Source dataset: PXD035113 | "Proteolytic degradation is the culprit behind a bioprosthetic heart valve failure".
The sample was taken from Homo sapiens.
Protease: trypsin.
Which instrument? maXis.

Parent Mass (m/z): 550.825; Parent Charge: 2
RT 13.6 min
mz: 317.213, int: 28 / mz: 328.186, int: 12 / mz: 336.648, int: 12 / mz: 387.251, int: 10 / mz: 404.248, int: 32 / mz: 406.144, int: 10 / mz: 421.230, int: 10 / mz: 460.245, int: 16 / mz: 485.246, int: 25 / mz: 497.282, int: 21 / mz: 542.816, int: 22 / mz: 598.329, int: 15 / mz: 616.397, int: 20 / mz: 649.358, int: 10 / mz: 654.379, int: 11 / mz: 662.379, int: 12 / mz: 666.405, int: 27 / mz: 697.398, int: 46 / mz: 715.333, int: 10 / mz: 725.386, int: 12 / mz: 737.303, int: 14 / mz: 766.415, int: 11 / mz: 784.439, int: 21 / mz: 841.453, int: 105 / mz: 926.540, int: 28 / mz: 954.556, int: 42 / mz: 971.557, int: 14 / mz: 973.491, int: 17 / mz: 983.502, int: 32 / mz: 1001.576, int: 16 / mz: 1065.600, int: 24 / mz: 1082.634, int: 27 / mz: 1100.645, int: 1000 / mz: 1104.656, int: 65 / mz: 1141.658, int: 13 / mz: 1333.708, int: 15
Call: VNRDIVSGLK
Posterior probability: 99%
PTMs: none
Calculated mass: 1099.6350 Da
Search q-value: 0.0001
From protein: Rho GDP-dissociation inhibitor 2 (ARHGDIB, P52566)
Organism: Homo sapiens
Neutral mass: 1099.635 Da
Residues the ladder does not order: N2-D4, L9-K10
Ion assignments:
mz: 317.213, int: 28 y(3)+ / mz: 328.186, int: 12 ? / mz: 336.648, int: 12 ? / mz: 387.251, int: 10 ? / mz: 404.248, int: 32 y(4)+ / mz: 406.144, int: 10 ? / mz: 421.230, int: 10 b(8)++ / mz: 460.245, int: 16 ? / mz: 485.246, int: 25 b(4)+ / mz: 497.282, int: 21 ? / mz: 542.816, int: 22 ? / mz: 598.329, int: 15 b(5)+ / mz: 616.397, int: 20 y(6)+ / mz: 649.358, int: 10 ? / mz: 654.379, int: 11 ? / mz: 662.379, int: 12 ? / mz: 666.405, int: 27 ? / mz: 697.398, int: 46 b(6)+ / mz: 715.333, int: 10 ? / mz: 725.386, int: 12 ? / mz: 737.303, int: 14 ? / mz: 766.415, int: 11 b(7)-H2O+ / mz: 784.439, int: 21 b(7)+ / mz: 841.453, int: 105 b(8)+ / mz: 926.540, int: 28 ? / mz: 954.556, int: 42 ? / mz: 971.557, int: 14 ? / mz: 973.491, int: 17 ? / mz: 983.502, int: 32 ? / mz: 1001.576, int: 16 y(9)+ / mz: 1065.600, int: 24 ? / mz: 1082.634, int: 27 ? / mz: 1100.645, int: 1000 parent+ / mz: 1104.656, int: 65 ? / mz: 1141.658, int: 13 ? / mz: 1333.708, int: 15 ?